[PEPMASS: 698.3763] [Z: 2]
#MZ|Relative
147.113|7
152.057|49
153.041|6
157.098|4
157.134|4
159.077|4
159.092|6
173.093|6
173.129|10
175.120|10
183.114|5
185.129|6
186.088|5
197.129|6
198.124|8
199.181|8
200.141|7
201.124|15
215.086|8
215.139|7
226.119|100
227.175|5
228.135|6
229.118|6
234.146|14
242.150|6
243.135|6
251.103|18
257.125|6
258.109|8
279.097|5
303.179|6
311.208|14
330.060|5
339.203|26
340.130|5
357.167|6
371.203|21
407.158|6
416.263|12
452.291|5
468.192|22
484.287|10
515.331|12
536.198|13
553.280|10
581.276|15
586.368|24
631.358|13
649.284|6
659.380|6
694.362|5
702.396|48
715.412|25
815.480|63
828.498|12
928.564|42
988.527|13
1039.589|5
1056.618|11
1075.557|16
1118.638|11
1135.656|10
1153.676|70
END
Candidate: C(+39.99)VPQIIAFLHSK
Posterior probability: 0.75
Alternative assignments: anything else (0.25)
Neutral mass: 1394.738 Da
Peak identities: 147.113 y1+; 215.086 a2+; 234.146 y2+; 339.203 int PQI; 340.130 b3+; 371.203 y3+; 452.291 int PQII; 468.192 b4+; 484.287 y4+; 553.280 a5+; 581.276 b5+; 631.358 y5+; 694.362 b6+; 702.396 y6+; 815.480 y7+; 928.564 y8+; 1039.589 y9-NH3+; 1056.618 y9+; 1135.656 y10-H2O+; 1153.676 y10+

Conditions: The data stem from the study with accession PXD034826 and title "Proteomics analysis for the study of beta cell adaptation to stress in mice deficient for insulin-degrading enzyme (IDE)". Sampled organism(s): Mus musculus. Sample conditions: strain: NOD; material: pancreatic islets. Digestion protease: trypsin. Tandem mass spectra were obtained on timsTOF. Where isotope peaks gave a fragment's charge, it was converted to its singly charged m/z.